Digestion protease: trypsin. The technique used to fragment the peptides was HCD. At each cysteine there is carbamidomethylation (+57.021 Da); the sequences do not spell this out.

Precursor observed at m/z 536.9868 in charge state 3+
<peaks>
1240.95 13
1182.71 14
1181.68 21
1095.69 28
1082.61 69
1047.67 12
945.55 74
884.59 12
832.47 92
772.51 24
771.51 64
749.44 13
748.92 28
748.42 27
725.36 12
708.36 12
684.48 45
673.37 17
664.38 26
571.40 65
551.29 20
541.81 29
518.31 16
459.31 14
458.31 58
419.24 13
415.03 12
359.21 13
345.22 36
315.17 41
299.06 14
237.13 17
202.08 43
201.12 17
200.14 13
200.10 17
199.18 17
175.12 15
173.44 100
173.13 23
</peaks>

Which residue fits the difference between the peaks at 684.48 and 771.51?
Peak-to-peak difference 87.03; matches serine (S), residue mass 87.03.

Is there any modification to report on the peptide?
No.

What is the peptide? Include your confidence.
- AQGKEPNLSLLLGIR (prob. 99%)

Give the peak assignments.
175.12 y1+, 345.22 y3+, 458.31 y4+, 571.40 y5+, 684.48 y6+, 771.51 y7+, 884.59 y8+, 1095.69 y10+, 200.10 b2+, 725.36 b7+, 315.17 int(GKE)

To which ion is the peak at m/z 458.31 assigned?
The signal at m/z 458.31 is annotated y4+: the last 4 residues (LGIR), charge 1+.